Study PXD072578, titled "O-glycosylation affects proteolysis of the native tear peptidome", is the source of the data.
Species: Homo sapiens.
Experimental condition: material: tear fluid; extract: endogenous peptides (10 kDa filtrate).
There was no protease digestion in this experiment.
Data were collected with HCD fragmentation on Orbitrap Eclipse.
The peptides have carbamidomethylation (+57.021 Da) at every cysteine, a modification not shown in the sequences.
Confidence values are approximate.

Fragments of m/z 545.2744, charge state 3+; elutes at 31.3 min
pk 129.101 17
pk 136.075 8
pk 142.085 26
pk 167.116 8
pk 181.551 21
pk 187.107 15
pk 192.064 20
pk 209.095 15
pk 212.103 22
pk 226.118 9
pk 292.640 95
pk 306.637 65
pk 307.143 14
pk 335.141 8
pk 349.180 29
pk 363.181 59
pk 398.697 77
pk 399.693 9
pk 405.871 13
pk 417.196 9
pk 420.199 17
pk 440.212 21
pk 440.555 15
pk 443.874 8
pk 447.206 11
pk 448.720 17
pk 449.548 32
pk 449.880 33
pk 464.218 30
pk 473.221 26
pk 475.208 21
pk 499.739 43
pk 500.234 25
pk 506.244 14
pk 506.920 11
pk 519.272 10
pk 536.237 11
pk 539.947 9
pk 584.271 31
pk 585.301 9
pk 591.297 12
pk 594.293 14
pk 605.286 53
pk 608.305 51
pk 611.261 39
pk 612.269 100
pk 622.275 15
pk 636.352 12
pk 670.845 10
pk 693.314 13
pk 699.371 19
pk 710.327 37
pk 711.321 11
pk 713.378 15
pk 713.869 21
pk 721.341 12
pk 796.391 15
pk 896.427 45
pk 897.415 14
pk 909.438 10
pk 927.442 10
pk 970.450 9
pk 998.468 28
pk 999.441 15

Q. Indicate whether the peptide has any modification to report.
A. None to report.

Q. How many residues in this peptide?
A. It has 15 residues.

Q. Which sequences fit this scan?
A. ARSCHLAMAPNHAVV
How sure: 0.90

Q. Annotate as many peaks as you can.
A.
ion	m/z
b5 2+	306.637
b6 2+	363.181
b7 2+	398.697
internal-APNH	420.199
b8 2+	464.218
b4	475.208
b9 2+	499.739
internal-PNHAV	519.272
a5	584.271
b11 2+	605.286
b5	612.269
y6	636.352
b7	796.391
b8	927.442
b9	998.468

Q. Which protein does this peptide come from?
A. Lactotransferrin (LTF, P02788), residues 605 to 619.

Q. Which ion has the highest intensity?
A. m/z 612.269, ion b5, the first 5 residues (ARSCH), charge 1+.